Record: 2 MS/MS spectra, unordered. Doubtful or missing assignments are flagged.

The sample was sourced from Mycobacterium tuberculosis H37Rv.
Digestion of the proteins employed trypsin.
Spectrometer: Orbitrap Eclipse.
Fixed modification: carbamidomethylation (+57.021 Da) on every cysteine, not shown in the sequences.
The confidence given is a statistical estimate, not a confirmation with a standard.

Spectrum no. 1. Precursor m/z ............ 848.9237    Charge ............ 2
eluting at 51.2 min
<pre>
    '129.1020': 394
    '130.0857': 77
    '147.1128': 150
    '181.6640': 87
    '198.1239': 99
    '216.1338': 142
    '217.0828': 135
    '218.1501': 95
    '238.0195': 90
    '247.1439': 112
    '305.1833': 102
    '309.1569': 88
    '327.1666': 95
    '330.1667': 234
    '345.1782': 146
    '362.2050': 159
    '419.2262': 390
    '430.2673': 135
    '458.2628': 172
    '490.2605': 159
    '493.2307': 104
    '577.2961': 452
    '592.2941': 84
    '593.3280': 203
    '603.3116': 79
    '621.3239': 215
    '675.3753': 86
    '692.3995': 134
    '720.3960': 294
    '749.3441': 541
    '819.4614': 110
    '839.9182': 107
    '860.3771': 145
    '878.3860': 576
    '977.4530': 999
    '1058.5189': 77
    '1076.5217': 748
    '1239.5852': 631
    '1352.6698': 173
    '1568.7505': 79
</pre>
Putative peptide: KSELYVVEGDSAGGSAK, firm, 99%
Precursor mass error: +0.8 ppm
What each peak is: {"129.1020": "y1-H2O", "130.0857": "y1-NH3", "147.1128": "y1", "198.1239": "b2-H2O", "216.1338": "b2", "217.0828": "int. SE", "218.1501": "y2", "305.1833": "y3", "327.1666": "b3-H2O", "330.1667": "int. SEL", "345.1782": "b3", "362.2050": "y4", "419.2262": "y5", "430.2673": "a4", "458.2628": "b4", "490.2605": "y6", "493.2307": "int. SELY", "577.2961": "y7", "593.3280": "a5", "603.3116": "b5-H2O", "621.3239": "b5", "692.3995": "a6", "720.3960": "b6", "749.3441": "y9", "819.4614": "b7", "839.9182": "precursor-H2O²⁺", "860.3771": "y10-H2O", "878.3860": "y10", "977.4530": "y11", "1058.5189": "y12-H2O", "1076.5217": "y12", "1239.5852": "y13", "1352.6698": "y14", "1568.7505": "y16"}

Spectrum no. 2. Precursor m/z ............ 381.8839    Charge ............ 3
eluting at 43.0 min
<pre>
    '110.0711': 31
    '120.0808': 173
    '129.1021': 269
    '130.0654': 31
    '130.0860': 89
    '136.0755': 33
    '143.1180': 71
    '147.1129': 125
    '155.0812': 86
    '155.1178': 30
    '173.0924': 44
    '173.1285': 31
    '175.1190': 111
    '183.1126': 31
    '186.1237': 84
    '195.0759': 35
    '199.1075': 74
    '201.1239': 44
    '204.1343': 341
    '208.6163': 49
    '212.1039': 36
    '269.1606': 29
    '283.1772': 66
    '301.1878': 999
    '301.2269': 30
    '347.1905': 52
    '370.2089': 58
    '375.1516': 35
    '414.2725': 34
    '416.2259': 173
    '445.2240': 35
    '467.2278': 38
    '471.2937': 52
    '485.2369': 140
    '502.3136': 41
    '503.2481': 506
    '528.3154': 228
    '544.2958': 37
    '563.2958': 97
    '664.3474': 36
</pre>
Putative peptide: KSATDIGGLPGK, tentative, 50%; else KSATDLGGLPGK, tentative, 50%
I/L variants: identical fragment masses.
What each peak is, assuming the first: {"129.1021": "y1-H2O", "130.0860": "y1-NH3", "147.1129": "y1", "155.0812": "int. PG", "173.0924": "int. AT", "186.1237": "y2-H2O", "199.1075": "b2-NH3", "204.1343": "y2", "269.1606": "b3-H2O", "283.1772": "y3-H2O", "301.1878": "y3", "370.2089": "b4-H2O", "375.1516": "int. SATD", "414.2725": "y4", "471.2937": "y5", "485.2369": "b5-H2O", "503.2481": "b5", "528.3154": "y6"}